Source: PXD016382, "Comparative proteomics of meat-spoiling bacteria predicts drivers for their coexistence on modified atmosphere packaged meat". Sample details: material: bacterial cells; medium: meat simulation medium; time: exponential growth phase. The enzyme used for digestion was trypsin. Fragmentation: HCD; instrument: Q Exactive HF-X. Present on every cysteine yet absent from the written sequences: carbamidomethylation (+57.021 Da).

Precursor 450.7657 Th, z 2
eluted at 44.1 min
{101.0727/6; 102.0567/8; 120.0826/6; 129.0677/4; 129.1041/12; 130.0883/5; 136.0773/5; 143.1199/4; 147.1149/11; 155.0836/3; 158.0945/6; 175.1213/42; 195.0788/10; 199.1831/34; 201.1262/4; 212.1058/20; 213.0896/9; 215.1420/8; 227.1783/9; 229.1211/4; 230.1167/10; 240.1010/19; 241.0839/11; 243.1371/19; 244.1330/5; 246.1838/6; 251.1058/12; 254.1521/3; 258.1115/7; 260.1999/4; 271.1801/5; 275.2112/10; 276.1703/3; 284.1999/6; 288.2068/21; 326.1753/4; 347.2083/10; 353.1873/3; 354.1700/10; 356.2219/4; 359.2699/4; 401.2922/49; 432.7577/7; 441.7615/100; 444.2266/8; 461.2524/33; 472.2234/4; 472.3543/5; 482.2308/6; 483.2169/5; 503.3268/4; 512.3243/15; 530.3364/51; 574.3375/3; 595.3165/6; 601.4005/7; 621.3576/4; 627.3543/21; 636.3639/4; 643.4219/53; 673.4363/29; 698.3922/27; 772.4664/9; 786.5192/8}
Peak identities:
175.1213,y1 +R
288.2068,y2 +I
401.2922,y3 +L
530.3364,y4 +E
643.4219,y5 +L
772.4664,y6 +E
258.1115,b2 +QE
158.0945,y1-NH3
271.1801,y2-NH3
512.3243,y4-H2O
240.1010,b2-H2O
241.0839,b2-NH3
353.1873,b3-H2O
354.1700,b3-NH3
482.2308,b4-H2O
483.2169,b4-NH3
595.3165,b5-H2O
101.0727,a1
230.1167,a2
441.7615,p-H2O++
199.1831,internal LI-CO
215.1420,internal EL-CO
227.1783,internal LI
243.1371,internal EL
356.2219,internal LEL
102.0567,E immonium
Proposed sequence: QELELIR
Est. probability: 99%
PTMs: none
Formula: C39H69N11O13
Mass error: +10.2 ppm
Matched intensity: 61%
Backbone bonds with an ion: 6 of 6
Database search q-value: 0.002
Source protein: Phosphoenolpyruvate-protein phosphotransferase (ptsP, A0AAW9K5H8)
Measured neutral mass: 899.517 Da